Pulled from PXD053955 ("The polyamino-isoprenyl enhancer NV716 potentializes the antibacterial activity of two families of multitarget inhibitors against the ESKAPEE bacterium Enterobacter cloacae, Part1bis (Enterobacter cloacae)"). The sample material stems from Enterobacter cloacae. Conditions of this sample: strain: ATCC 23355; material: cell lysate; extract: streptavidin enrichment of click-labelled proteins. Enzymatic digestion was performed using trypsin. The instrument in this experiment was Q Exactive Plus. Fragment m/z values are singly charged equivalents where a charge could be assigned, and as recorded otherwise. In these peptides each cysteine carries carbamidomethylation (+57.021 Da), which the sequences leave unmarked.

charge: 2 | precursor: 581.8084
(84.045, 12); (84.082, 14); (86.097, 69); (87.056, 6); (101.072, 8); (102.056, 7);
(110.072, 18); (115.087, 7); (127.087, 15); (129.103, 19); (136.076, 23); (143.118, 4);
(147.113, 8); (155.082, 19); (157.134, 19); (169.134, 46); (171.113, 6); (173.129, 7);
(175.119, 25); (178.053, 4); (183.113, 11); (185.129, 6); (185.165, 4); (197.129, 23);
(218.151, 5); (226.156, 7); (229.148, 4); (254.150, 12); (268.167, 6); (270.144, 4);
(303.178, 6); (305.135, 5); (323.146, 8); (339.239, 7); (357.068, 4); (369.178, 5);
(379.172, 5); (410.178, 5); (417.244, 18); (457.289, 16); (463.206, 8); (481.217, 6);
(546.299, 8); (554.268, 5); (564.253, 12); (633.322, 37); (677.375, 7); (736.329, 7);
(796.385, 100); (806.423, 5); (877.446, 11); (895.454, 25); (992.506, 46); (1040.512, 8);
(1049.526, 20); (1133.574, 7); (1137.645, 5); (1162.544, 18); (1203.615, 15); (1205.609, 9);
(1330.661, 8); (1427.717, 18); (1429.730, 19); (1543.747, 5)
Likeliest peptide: IGPVYSEAQAK
Confidence in the match: 99%
Close rivals: none
Modified residues: none; Formula: C52H83N13O17; Calculated monoisotopic mass: 1161.6030 Da; Precursor error: -0.6 ppm; Intensity explained: 61%
Ion assignments: 84.045: immonium E-H2O, 84.082: immonium K-NH3, 86.097: immonium L/I, 101.072: immonium Q, 102.056: immonium E, 127.087: internal-GP-CO, 129.103: y1-H2O, 136.076: immonium Y, 143.118: a2, 147.113: y1, 155.082: internal-GP, 169.134: internal-PV-CO, 171.113: b2, 197.129: internal-PV, 218.151: y2, 254.150: internal-GPV, 268.167: b3, 417.244: y4, 633.322: y6, 796.385: y7, 877.446: y8-H2O, 895.454: y8, 992.506: y9, 1049.526: y10